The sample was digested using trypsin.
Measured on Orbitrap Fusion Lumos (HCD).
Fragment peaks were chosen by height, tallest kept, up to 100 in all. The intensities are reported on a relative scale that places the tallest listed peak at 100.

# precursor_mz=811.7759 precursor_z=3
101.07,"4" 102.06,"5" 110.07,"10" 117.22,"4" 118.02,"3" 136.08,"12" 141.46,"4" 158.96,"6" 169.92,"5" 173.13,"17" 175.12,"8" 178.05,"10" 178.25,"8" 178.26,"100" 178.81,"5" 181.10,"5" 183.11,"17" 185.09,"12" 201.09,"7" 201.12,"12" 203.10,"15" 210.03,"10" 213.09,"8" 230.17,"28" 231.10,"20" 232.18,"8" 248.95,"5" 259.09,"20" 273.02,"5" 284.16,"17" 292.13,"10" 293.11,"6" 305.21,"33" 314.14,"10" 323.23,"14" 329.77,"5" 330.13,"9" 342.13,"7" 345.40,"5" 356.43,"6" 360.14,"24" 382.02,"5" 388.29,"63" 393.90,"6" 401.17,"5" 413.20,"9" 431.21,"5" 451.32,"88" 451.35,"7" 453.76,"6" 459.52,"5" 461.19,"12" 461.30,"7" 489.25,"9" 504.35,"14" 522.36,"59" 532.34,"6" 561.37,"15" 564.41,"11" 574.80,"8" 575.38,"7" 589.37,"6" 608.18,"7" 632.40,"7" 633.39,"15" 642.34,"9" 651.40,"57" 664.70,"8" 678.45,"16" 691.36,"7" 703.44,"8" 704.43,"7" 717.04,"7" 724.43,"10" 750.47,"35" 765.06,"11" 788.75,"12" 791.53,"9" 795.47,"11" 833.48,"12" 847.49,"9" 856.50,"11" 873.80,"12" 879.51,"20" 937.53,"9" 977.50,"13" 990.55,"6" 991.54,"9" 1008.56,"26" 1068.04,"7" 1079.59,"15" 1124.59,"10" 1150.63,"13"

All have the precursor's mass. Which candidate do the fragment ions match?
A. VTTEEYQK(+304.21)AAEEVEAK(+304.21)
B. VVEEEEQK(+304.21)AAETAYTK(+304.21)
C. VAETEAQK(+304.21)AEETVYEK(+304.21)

Option: A; peptide: VTTEEYQK(+304.21)AAEEVEAK(+304.21). b and y ions matched to peaks: 12 for A, 1 for B and 1 for C.

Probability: 0.99
Ions assigned: 451.32 [y1+], 522.36 [y2+], 651.40 [y3+], 750.47 [y4+], 879.51 [y5+], 1008.56 [y6+], 1079.59 [y7+], 1150.63 [y8+], 937.53 [y11++], 201.12 [b2+], 431.21 [b4+], 642.34 [b8++], 504.35 [y2-H2O+], 633.39 [y3-H2O+], 990.55 [y6-H2O+], 847.49 [y10-NH3++], 183.11 [b2-H2O+], 284.16 [b3-H2O+], 413.20 [b4-H2O+], 173.13 [a2+], 330.13 [int. AEE], 342.13 [int. TEE-H2O], 360.14 [int. TEE], 401.17 [int. AAEE], 461.19 [int. TTEE], 575.38 [int. K(+304.21)AA], 632.40 [int. QK(+304.21)A], 703.44 [int. QK(+304.21)AA], 704.43 [int. K(+304.21)AAE], 724.43 [int. YQK(+304.21)], 795.47 [int. YQK(+304.21)A], 101.07 [immonium Q], 102.06 [immonium E], 136.08 [immonium Y], 305.21 [tag ion]